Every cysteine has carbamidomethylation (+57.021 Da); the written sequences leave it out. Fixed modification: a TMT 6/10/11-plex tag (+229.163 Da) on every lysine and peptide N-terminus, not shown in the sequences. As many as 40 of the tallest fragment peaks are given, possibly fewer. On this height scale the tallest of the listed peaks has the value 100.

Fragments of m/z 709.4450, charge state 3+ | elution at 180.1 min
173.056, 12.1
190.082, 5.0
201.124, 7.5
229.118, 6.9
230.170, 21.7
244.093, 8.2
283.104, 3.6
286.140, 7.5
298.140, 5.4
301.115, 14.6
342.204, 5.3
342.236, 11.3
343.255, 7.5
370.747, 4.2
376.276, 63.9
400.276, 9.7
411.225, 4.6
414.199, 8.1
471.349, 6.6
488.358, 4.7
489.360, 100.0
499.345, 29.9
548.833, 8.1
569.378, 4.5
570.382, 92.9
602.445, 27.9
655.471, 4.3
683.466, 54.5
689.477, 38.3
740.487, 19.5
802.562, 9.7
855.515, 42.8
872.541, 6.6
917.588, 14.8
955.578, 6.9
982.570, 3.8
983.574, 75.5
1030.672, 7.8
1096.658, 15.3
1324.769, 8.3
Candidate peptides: {"IGVAIGDQILDLSIIK": "99%"}
Modified residues: only the fixed ones
Error: +0.2 ppm
Explained intensity: 92%
Protein match: Fumarylacetoacetase (FAH, P16930)
Organism: Homo sapiens
Residues the ladder does not order: none
Matched peaks: 376.28 [y1], 489.36 [y2], 602.45 [y3], 689.48 [y4], 802.56 [y5], 917.59 [y6], 1030.67 [y7], 343.26 [b1], 400.28 [b2], 499.35 [b3], 570.38 [b4], 683.47 [b5], 740.49 [b6], 855.52 [b7], 983.57 [b8], 1096.66 [b9], 1324.77 [b11], 471.35 [a3], 655.47 [a5], 955.58 [a8], 173.06 [internal GD], 201.12 [internal LS], 229.12 [internal LD], 244.09 [internal DQ], 286.14 [internal IGD], 301.12 [internal GDQ], 342.20 [internal ILD], 414.20 [internal IGDQ], 230.17 [cleaved tag]

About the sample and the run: Sample from Homo sapiens. Sample details: material: lung tissue; clinical group: never-smoker lung adenocarcinoma without EGFR or ALK alteration; extract: tryptic peptides, high-pH reversed-phase fraction, global proteome; fraction: 19. Protein digestion was performed with trypsin. Instrument and fragmentation method: Q Exactive, HCD.